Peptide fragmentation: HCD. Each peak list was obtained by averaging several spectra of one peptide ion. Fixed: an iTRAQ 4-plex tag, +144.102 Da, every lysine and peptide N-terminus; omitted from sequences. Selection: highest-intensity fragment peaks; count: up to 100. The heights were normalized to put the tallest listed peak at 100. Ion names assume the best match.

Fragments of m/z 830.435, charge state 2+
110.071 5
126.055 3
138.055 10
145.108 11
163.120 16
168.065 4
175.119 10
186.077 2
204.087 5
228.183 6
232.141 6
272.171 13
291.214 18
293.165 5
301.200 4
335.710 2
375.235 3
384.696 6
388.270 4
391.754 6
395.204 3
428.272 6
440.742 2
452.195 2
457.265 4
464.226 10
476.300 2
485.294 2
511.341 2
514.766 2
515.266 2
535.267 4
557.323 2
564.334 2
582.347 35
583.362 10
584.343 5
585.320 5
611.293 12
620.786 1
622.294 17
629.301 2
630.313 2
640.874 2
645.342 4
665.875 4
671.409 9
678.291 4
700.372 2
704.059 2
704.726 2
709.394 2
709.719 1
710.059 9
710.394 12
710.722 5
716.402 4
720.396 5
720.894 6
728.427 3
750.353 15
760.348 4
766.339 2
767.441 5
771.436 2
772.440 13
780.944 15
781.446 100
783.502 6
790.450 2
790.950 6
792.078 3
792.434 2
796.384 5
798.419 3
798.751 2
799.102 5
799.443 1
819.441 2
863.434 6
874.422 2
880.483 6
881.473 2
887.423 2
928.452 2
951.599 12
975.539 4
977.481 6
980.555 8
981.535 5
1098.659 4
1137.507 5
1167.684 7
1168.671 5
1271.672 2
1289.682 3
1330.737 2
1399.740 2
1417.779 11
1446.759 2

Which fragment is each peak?
110.071 is imm H, 145.108 is intact tag, 232.141 is b(1), 291.214 is y(1), 395.204 is b(2), 428.272 is y(2), 464.226 is b(3)-H3PO4, 476.300 is y(6)^2, 485.294 is y(3), 564.334 is y(4)-H2O, 582.347 is y(4), 584.343 is y(8)-H3PO4^2, 611.293 is b(4)-H3PO4, 665.875 is y(9)-H3PO4^2, 781.446 is prec-H3PO4^2, 951.599 is y(6), 1098.659 is y(7), 1167.684 is y(8)-H3PO4, 1168.671 is y(8)-H3PO4 isotope, 1271.672 is b(9)-H3PO4, 1330.737 is y(9)-H3PO4

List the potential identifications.
SYS[Phospho]FPKPGHK
Estimated confidence: very strong, 99%

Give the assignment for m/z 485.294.
The signal at m/z 485.294 corresponds to y(3), namely the last 3 residues (GHK), charge 1+.

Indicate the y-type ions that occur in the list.
y1, y2, y3, y4, y6 and y7.

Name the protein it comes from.
Tyrosine-protein kinase SYK (Syk, P48025), residues 289 to 298.